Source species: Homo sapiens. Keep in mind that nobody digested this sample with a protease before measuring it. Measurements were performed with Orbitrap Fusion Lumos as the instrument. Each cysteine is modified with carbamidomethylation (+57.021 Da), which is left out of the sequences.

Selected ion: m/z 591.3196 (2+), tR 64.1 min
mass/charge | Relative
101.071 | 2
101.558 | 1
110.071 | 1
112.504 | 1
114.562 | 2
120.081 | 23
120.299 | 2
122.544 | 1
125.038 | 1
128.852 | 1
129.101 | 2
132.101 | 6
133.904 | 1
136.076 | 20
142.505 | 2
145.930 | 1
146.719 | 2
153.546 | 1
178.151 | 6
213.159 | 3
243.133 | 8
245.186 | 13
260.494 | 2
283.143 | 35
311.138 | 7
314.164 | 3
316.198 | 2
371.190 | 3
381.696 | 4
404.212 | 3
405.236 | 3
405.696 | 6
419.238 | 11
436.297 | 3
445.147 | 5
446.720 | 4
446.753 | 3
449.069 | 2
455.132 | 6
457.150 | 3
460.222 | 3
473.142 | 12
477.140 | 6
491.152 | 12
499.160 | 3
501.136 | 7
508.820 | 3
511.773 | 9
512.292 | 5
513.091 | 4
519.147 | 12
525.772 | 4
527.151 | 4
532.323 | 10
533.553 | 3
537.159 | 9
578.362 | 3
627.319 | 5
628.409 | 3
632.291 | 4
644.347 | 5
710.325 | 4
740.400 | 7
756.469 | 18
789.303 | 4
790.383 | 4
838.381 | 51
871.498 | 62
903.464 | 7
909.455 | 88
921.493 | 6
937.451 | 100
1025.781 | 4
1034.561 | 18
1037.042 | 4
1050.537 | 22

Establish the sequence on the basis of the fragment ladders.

The precursor appears at m/z 591.3196 with charge 2+; its neutral mass is 1180.625 Da.

Start at 19.018 (water plus a proton) and follow the y series from the C-terminus:
y1 132.101: +113.083 = L/I
y2 245.186: +113.085 = L/I
y ion 628.409: +383.223 = a stretch of undetermined residues
y ion 756.469: +128.060 = Q
y ion 871.498: +115.029 = D
y ion 1034.561: +163.063 = Y
Between the last y ion and the whole peptide (MH+): 147.07 = F

Start at 1.007 (a proton) and follow the b series from the N-terminus:
b2 311.138: +310.131 = a gap that may be F + Y (this step gives no order)
b ion 710.325: +399.187 = a stretch of undetermined residues
b ion 838.381: +128.056 = Q
b ion 937.451: +99.070 = V
b ion 1050.537: +113.086 = L/I
Mass difference, last b ion to MH+ minus H2O: 113.08 = L/I

Joining the ladders at b 710.325 and y 628.409: 156.09 = R

It matches FYDQRQVLL, which is 1180.624 Da by calculation. The ladders do not distinguish L from I.

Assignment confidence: 99%
Ion assignments:
* 101.071 = immonium Q
* 120.081 = immonium F
* 132.101 = y1
* 136.076 = immonium Y
* 213.159 = internal VL
* 245.186 = y2
* 283.143 = a2
* 311.138 = b2
* 460.222 = b7-H2O++
* 512.292 = internal QRQV
* 525.772 = b8++
* 628.409 = y5
* 710.325 = b5
* 756.469 = y6
* 838.381 = b6
* 871.498 = y7
* 909.455 = a7
* 937.451 = b7
* 1034.561 = y8
* 1050.537 = b8